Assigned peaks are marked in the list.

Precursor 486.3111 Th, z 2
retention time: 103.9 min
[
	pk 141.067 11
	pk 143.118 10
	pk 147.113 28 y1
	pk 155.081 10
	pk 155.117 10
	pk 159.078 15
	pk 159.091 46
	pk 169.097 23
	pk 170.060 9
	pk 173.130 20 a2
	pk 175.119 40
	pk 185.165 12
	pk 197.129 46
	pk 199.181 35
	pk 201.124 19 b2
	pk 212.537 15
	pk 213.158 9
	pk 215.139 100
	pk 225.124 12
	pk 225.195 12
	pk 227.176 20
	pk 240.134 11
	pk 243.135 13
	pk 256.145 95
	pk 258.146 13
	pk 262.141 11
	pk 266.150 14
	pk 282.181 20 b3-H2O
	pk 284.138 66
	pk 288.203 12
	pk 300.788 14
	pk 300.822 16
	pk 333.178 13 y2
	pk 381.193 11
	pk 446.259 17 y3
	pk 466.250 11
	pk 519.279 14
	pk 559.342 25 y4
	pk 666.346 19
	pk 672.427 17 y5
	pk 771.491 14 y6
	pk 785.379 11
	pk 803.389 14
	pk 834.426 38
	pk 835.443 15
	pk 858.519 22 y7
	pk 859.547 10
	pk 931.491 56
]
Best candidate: LSVLLLE(+57.02)K
Match probability: 0.80
Also possible: LSVLLLEK(+57.02) - 0.10
Positional isomers that this scan does not fully resolve.

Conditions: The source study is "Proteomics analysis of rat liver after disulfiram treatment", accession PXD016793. Species sampled: Rattus norvegicus. Experimental condition: strain: Sprague-Dawley; material: liver; treatment: disulfiram; dose: 100 mg/kg body weight; medium: standard diet; time: 12 weeks. Digest: trypsin. How were the spectra acquired? On Q Exactive, using HCD.